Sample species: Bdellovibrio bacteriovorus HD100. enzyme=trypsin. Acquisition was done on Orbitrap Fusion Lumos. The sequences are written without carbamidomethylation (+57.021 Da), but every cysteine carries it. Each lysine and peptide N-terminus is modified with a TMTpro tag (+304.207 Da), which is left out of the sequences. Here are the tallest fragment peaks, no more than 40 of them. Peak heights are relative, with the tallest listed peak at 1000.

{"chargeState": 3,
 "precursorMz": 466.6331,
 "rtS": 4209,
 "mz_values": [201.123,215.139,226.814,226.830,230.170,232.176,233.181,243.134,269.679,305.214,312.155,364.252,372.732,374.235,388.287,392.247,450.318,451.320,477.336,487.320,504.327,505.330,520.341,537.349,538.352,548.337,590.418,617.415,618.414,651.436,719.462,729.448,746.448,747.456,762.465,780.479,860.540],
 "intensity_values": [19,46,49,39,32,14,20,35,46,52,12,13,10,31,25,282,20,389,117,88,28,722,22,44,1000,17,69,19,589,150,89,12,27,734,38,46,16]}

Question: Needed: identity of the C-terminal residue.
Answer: The residue is lysine (K).

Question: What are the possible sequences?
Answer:
1) SILEISK: 0.98

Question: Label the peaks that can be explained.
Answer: 451.320 = y1; 538.352 = y2; 269.679 = y2++; 651.436 = y3; 780.479 = y4; 392.247 = b1; 505.330 = b2; 618.414 = b3; 747.456 = b4; 860.540 = b5; 520.341 = y2-H2O; 762.465 = y4-H2O; 487.320 = b2-H2O; 729.448 = b4-H2O; 364.252 = a1; 477.336 = a2; 590.418 = a3; 719.462 = a4; 201.123 = int(IS); 215.139 = int(LE-CO); 243.134 = int(LE); 305.214 = intact tag

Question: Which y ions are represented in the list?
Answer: y1, y2, y3 and y4.

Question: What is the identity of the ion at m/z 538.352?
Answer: m/z 538.352: y2, the last 2 residues (SK), charge 1+.

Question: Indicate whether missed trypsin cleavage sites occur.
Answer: Zero.

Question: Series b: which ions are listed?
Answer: b1, b2, b3, b4 and b5.